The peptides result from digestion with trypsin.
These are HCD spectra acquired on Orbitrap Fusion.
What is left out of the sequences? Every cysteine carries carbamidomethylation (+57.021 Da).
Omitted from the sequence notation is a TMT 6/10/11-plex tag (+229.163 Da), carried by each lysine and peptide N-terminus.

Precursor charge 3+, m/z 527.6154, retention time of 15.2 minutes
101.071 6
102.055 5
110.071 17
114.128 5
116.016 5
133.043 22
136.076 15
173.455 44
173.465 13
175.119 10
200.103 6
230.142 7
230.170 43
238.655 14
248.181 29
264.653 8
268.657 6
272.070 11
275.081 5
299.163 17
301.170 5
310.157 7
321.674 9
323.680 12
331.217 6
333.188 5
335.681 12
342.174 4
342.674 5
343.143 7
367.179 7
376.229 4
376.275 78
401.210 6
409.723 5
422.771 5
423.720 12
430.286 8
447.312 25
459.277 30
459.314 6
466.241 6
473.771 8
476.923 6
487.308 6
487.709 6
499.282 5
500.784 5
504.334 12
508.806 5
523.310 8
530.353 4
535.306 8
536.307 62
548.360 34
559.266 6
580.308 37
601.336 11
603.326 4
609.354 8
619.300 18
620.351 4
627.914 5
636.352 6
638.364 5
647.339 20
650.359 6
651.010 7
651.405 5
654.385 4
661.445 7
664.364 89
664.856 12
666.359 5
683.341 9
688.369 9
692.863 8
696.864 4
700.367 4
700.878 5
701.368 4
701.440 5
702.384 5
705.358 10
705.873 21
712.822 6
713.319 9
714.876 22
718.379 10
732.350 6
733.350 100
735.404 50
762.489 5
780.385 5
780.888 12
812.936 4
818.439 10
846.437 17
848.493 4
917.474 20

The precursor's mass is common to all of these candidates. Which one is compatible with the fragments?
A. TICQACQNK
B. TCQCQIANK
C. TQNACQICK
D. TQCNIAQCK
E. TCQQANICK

Answer D: TQCNIAQCK. Ion matches (b and y): 2 for A, 3 for B, 5 for C, 12 for D and 5 for E.

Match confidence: 99%
Fragment assignments: 101.071 -> imm. Q, 133.043 -> imm. C(cam), 230.170 -> intact tag, 268.657 -> y2++, 331.217 -> b1+, 376.275 -> y1+, 459.277 -> b2+, 536.307 -> y2+, 619.300 -> b3+, 647.339 -> y3-NH3+, 664.364 -> y3+, 705.358 -> a4+, 718.379 -> y4-NH3+, 733.350 -> b4+, 735.404 -> y4+, 818.439 -> a5+, 846.437 -> b5+, 848.493 -> y5+, 917.474 -> b6+